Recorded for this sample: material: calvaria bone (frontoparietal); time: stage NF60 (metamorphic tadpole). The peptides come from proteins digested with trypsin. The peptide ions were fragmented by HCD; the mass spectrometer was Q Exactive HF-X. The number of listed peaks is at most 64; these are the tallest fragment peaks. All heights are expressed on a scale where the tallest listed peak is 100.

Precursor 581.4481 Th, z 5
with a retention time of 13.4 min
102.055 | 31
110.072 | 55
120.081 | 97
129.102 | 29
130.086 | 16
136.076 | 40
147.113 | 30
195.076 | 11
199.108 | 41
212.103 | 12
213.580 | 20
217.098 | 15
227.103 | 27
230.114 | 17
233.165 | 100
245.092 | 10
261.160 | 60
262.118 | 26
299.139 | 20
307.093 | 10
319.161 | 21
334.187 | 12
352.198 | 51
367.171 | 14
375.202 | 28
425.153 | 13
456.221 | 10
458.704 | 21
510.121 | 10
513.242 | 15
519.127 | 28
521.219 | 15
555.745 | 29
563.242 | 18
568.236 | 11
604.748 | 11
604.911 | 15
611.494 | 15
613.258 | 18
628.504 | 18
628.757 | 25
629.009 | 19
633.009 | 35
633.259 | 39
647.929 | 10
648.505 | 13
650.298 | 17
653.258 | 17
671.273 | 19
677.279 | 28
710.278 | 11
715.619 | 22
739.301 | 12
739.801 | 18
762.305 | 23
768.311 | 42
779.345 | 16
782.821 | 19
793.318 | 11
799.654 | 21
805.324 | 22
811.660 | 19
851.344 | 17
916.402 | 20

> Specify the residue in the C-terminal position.
That is lysine (K).

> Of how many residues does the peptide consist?
It has 26 residues.

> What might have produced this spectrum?
1. IFNPEGTDAEQHSHDDGHHEHGHGDK, probability 0.99

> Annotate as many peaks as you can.
a2 = 233.17 | immonium F = 120.08 | b2 = 261.16 | immonium H = 110.07 | y21(3+) = 768.31 | int PE-28 = 199.11 | immonium E = 102.06 | y1 = 147.11 | y10(2+) = 555.75 | y1-18 = 129.10 | b3 = 375.20 | y18(3+) = 677.28 | int PE = 227.10 | int FN = 262.12 | y19(3+) = 715.62 | y3 = 319.16 | y8(2+) = 458.70 | y8 = 916.40 | y14(2+) = 782.82 | y11(2+) = 613.26 | y13(2+) M+1 = 739.80 | y15(2+) = 851.34 | y6 = 650.30 | y1-17 = 130.09 | y7 = 779.35 | y5 = 513.24 | y13(2+) = 739.30 | int NP = 212.10 | y11-17(2+) = 604.75 | y4 = 456.22

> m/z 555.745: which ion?
At m/z 555.745 the ion is y10(2+), which denotes the last 10 residues (GHHEHGHGDK), charge 2+.

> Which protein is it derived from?
Fetuin-B (fetub.L, A0A1L8GA27), residues 260 to 285.